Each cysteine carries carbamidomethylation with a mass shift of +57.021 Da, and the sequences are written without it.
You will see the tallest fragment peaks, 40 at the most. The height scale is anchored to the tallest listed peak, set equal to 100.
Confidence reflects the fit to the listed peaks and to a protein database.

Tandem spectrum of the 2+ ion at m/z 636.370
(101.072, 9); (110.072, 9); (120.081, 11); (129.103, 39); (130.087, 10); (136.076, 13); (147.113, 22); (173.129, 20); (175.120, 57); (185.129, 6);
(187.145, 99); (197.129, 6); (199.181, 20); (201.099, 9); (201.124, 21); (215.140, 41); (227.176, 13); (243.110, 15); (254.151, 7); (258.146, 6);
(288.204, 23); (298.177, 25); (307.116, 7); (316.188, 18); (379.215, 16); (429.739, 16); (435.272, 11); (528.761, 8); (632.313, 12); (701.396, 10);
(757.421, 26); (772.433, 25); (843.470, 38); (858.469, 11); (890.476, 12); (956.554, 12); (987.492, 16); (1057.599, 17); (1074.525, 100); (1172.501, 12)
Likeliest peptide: TLTLAANQALQK [confident]
PTMs: none
Chemical formula: C55H98N16O18
Monoisotopic mass: 1270.7245 Da
Bonds covered: 6 of 11
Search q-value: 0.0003
Residues whose order the peaks leave open: T1-L2, N7-Q11
Assignments: y1 147.113 | y6 701.396 | y7 772.433 | y8 843.470 | y9 956.554 | y10 1057.599 | b2 215.140 | b3 316.188 | y1-H2O 129.103 | y1-NH3 130.087 | y2-NH3 258.146 | b2-H2O 197.129 | b3-H2O 298.177 | a2 187.145 | imm. Q 101.072

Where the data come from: The sample under study is from Mus musculus. Protease: trypsin. Tandem mass spectra were obtained on Q Exactive HF. Fragments with a clear isotope pattern were recalculated as singly charged ions.